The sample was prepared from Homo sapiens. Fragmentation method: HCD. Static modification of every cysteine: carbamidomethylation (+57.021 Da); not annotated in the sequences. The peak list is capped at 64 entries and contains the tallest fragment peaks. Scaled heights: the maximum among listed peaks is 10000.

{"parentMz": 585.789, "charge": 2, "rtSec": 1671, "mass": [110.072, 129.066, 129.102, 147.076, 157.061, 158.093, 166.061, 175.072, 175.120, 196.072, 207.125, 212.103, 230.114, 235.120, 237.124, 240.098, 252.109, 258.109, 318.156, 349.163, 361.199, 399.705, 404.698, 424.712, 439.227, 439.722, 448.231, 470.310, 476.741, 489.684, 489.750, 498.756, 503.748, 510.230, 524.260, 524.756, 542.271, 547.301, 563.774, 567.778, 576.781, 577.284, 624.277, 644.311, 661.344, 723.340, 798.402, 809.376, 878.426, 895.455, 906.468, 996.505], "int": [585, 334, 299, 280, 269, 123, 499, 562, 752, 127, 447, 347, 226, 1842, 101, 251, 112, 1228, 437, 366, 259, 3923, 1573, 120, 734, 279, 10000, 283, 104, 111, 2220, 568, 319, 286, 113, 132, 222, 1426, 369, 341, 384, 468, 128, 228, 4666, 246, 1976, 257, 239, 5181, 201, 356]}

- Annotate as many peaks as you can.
  110.072 immonium H
147.076 a(2)+
157.061 b(2)-H2O+
158.093 y(1)-NH3+
175.072 b(2)+
175.120 y(1)+
207.125 internal PH-CO
235.120 internal PH
252.109 internal HN
258.109 b(3)-H2O+
349.163 internal PHN
361.199 y(2)+
399.705 y(6)++
439.227 y(7)-H2O++
439.722 y(7)-NH3++
448.231 y(3)+
489.750 y(8)-H2O++
498.756 y(8)++
510.230 b(5)+
542.271 y(9)++
547.301 y(4)+
576.781 p-H2O++
577.284 p-H2O++ isotope
624.277 b(6)+
644.311 y(5)-NH3+
661.344 y(5)+
723.340 b(7)+
798.402 y(6)+
878.426 y(7)-NH3+
895.455 y(7)+
996.505 y(8)+

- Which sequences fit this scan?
  #1 SSTPHNVSWR [99%]